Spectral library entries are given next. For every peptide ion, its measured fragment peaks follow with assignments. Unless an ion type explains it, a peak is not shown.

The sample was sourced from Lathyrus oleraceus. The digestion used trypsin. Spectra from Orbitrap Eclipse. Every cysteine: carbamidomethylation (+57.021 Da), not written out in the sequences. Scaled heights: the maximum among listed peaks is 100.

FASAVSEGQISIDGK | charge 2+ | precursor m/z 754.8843
120.081	90	immonium F
129.102	19	y1-18
191.118	23	a2
204.134	12	y2
219.113	19	b2
288.135	22	b3-18
306.145	15	b3
319.161	21	y3
329.182	11	internal QIS
359.171	25	b4-18
377.183	13	b4
519.279	33	y5
632.361	12	y6
817.442	34	y8
946.484	23	y9
1033.516	100	y10
1132.585	31	y11
1203.613	10	y12
1290.653	16	y13
Confidence in the match: near certain, 99%

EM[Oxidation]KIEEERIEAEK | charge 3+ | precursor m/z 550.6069
102.054	3	a1
129.101	36	y1-18
130.085	16	y1-17
147.112	15	y1
213.086	6	b2-64
258.144	4	y2-18
259.074	4	b2-18
277.085	3	b2
347.192	6	y3
373.213	3	y6^2
387.169	3	b3-18
437.735	23	y7^2
458.580	7	y11^3
500.256	6	b4-18
502.256	7	y8^2
507.592	8	y12^3
522.245	3	b8-18^2
529.272	10	prec-64^3
544.603	100	prec-18^3
557.772	6	y9-18^2
566.778	29	y9^2
614.314	6	y10-18^2
623.319	43	y10^2
643.308	6	b10-18^2
678.358	3	y11-18^2
687.367	39	y11^2
743.349	9	b12-18^2
752.354	7	b12^2
758.345	3	b6-18
1003.499	4	y8
1132.547	6	y9
1227.622	3	y10-18
1245.634	3	y10
Confidence in the match: near certain, 99%

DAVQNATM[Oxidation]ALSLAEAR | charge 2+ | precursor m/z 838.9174
159.076	37	a2
175.118	21	y1
187.071	31	b2
228.134	20	internal VQ
243.108	23	internal QN
246.156	34	y2
258.147	8	a3
286.141	33	b3
314.146	12	internal QNA
375.200	21	y3
413.216	7	internal AVQN
414.199	10	b4
446.236	41	y4
511.218	17	b5-17
528.241	9	b5
559.323	21	y5
599.281	30	b6
646.353	100	y6
687.347	42	y13-18^2
696.355	10	y13^2
759.438	61	y7
806.915	8	prec-64^2
829.353	9	b8-18
829.915	13	prec-18^2
830.472	90	y8
913.510	36	y9-64
977.509	54	y9
1014.556	73	y10-64
1078.555	99	y10
1085.594	46	y11-64
1149.594	64	y11
1199.641	69	y12-64
1246.600	15	y12-17
1263.635	83	y12
1327.702	17	y13-64
1374.668	11	y13-17
1391.695	27	y13
Confidence in the match: near certain, 99%

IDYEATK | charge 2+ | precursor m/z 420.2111
84.044	3	immonium E-18
84.081	16	immonium K-17
86.096	100	immonium L/I
88.039	8	immonium D
129.102	21	y1-18
130.086	11	y1-17
136.076	17	immonium Y
147.113	22	y1
173.092	3	internal AT
201.123	17	a2
229.119	9	b2
230.150	6	y2-18
248.161	24	y2
251.103	17	internal DY-28
265.118	5	internal YE-28
279.098	9	internal DY
293.114	9	internal YE
301.187	5	y3-18
319.198	27	y3
364.150	4	internal YEA
408.141	17	internal DYE
430.230	10	y4-18
448.241	12	y4
465.197	3	internal YEAT
479.178	7	internal DYEA
611.304	33	y5
708.321	6	y6-18
726.330	49	y6
Confidence in the match: near certain, 99%

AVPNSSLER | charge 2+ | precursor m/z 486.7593
86.096	2	immonium L/I
143.118	34	a2
158.092	1	y1-17
171.113	6	b2
175.119	9	y1
184.108	4	internal PN-28
201.123	13	internal SL
212.103	15	internal PN
296.160	1	y5^2
299.135	4	internal PNS
304.162	3	y2
392.701	11	y7-18^2
393.194	25	y7-17^2
401.707	100	y7^2
417.245	5	y3
504.278	9	y4
573.299	2	y5-18
591.310	40	y5
687.341	3	y6-18
688.326	10	y6-17
705.352	49	y6
784.390	1	y7-18
785.377	2	y7-17
802.404	59	y7
Confidence in the match: near certain, 99%